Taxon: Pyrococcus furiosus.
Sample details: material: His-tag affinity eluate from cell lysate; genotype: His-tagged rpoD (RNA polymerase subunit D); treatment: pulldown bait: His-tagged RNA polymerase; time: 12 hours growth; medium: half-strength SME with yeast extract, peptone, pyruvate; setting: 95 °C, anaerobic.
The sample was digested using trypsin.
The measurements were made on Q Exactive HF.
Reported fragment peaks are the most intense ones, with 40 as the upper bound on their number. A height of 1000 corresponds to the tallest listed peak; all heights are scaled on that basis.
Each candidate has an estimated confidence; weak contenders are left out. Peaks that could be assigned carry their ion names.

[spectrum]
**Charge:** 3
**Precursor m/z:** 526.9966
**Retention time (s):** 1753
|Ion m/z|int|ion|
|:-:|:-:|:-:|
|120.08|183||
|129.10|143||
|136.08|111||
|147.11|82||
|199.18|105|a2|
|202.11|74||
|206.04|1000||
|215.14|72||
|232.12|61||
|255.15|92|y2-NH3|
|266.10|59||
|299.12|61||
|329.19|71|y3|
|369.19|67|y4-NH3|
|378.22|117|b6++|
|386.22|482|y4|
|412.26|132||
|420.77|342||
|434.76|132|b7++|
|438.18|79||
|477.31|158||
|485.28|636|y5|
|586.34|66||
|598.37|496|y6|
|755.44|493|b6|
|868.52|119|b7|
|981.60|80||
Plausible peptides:
  ILRKEDIIIVGGPR	90%
Molecular formula: C71H127N21O19
Share of listed intensity explained: 51%
Cleavages seen: 6 of 13
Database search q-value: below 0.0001
From protein: ATPase (PFDSM3638_07375, A0A5C0XWD0)
Position in protein: 29-42